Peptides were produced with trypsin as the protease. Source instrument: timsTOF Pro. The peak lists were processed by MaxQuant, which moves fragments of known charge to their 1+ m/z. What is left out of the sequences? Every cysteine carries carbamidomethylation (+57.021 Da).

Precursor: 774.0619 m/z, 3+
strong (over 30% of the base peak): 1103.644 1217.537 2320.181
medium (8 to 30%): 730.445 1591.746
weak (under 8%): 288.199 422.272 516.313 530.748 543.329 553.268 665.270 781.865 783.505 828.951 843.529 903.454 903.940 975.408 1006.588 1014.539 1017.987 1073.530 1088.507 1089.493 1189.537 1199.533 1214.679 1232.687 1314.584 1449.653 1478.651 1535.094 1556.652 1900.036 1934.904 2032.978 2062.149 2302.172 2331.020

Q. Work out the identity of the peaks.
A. 288.199 -> y2 +IR, 516.313 -> y4 +EV, 730.445 -> y5 +K[+86.0368], 843.529 -> y6 +L, 422.272 -> y6++, 1006.588 -> y7 +Y, 1103.644 -> y8 +P, 1232.687 -> y9 +E, 1014.539 -> y15++, 665.270 -> b5, 975.408 -> b7 +FY, 1217.537 -> b9 +LE, 1314.584 -> b10 +P, 2032.978 -> b15, 1073.530 -> b16++ +I, 1214.679 -> y9-H2O, 1199.533 -> b9-H2O, 1189.537 -> a9, 2320.181 -> p, 553.268 -> internal FYLE

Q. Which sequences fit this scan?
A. YEEDKFYLEPYLK[+86.0368]EVIR (highly likely, 90%)